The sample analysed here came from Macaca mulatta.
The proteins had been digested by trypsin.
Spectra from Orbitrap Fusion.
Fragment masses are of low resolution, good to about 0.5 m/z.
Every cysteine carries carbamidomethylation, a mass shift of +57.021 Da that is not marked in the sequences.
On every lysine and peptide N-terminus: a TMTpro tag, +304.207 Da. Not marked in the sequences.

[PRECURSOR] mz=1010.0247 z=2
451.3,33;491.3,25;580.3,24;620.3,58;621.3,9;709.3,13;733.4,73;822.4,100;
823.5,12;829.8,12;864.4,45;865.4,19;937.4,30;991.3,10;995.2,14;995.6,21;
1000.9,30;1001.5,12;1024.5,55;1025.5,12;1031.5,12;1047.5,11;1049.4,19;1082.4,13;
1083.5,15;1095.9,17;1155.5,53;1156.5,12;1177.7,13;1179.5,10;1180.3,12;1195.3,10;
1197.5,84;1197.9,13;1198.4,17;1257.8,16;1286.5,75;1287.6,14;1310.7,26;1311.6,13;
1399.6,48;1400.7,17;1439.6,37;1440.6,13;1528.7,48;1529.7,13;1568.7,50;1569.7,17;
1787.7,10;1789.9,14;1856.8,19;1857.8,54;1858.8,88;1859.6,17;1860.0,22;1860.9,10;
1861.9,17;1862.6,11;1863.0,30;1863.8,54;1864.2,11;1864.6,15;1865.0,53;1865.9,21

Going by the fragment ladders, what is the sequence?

The precursor ion (m/z 1010.0247, charge 2+) has a neutral mass of 2018.035 Da.

y series | from C-terminus | start H2O + H+ (19.018):
y1 451.3: +432.3 = K(+304.21)
y2 580.3: +129.0 = E
y3 709.3: +129.0 = E
y4 822.4: +113.1 = L/I
y5 937.4: +115.0 = D
y6 1024.5: +87.1 = S
y7 1155.5: +131.0 = M
y8 1286.5: +131.0 = M
y9 1399.6: +113.1 = L/I
y10 1528.7: +129.1 = E
Delta (MH+ - last y): 490.3 = W with the terminal +304.21

b series, read from the N-terminus, beginning at a proton (1.007):
b1 491.3: +490.3 = W with the terminal +304.21
b2 620.3: +129.0 = E
b3 733.4: +113.1 = L/I
b4 864.4: +131.0 = M
b5 995.6: +131.2 = M
b6 1082.4: +86.8 = S
b7 1197.5: +115.1 = D
b8 1310.7: +113.2 = L/I
b9 1439.6: +128.9 = E
b10 1568.7: +129.1 = E
MH+ minus water minus the last b ion: 432.3 = K(+304.21)

It matches WEIMMSDLEEK, which is 2018.035 Da by calculation. The steps do not tell L from I, so the letters chosen there are not shown by the ladders.

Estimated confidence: 99%
Assignments: 451.3 [y1]; 491.3 [b1]; 580.3 [y2]; 620.3 [b2]; 621.3 [b2 13C]; 709.3 [y3]; 733.4 [b3]; 822.4 [y4]; 823.5 [y4 13C]; 864.4 [b4]; 865.4 [b4 13C]; 937.4 [y5]; 995.6 [b5]; 1000.9 [precursor-H2O²⁺]; 1024.5 [y6]; 1025.5 [y6 13C]; 1082.4 [b6]; 1155.5 [y7]; 1156.5 [y7 13C]; 1179.5 [b7-H2O]; 1197.5 [b7]; 1286.5 [y8]; 1287.6 [y8 13C]; 1310.7 [b8]; 1311.6 [b8 13C]; 1399.6 [y9]; 1400.7 [y9 13C]; 1439.6 [b9]; 1440.6 [b9 13C]; 1528.7 [y10]; 1529.7 [y10 13C]; 1568.7 [b10]; 1569.7 [b10 13C]